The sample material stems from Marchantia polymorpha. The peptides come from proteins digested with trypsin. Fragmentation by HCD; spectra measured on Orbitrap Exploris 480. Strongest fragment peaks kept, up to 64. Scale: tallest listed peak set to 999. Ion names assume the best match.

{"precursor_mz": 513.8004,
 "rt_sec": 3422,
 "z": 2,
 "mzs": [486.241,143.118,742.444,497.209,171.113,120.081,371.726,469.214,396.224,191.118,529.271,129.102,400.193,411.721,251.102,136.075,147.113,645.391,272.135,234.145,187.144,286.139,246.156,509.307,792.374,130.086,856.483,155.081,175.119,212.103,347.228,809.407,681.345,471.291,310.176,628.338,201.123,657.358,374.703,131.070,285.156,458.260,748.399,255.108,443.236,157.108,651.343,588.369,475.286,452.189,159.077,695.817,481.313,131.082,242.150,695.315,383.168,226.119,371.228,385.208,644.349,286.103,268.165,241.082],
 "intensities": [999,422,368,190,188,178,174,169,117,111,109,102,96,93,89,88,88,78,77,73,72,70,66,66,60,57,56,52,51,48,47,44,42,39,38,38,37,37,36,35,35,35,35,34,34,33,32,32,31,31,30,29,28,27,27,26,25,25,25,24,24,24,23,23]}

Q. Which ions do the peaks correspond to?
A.
129.10 y1-H2O
130.09 y1-NH3
143.12 a2
147.11 y1
171.11 b2
234.15 y2
268.17 internal PGL
285.16 b3
347.23 y3
371.73 y7^2
396.22 internal PGLQ
458.26 y4-NH3
475.29 y4
509.31 internal PGLQI
588.37 y5
645.39 y6
742.44 y7
856.48 y8

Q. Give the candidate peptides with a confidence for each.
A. GLNPGLQISK
Estimated probability: 99%
Other candidates: -

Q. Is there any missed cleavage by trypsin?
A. The peptide contains none.

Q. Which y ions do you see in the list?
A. y1, y2, y3, y4, y5, y6, y7 and y8.

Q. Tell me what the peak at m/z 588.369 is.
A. The ion at m/z 588.369 is y5, corresponding to the last 5 residues (LQISK), charge 1+.

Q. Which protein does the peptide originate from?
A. Succinate dehydrogenase [ubiquinone] iron-sulfur subunit, mitochondrial (AXG93_2278s1690, A0A176WFR5), residues 279 to 288.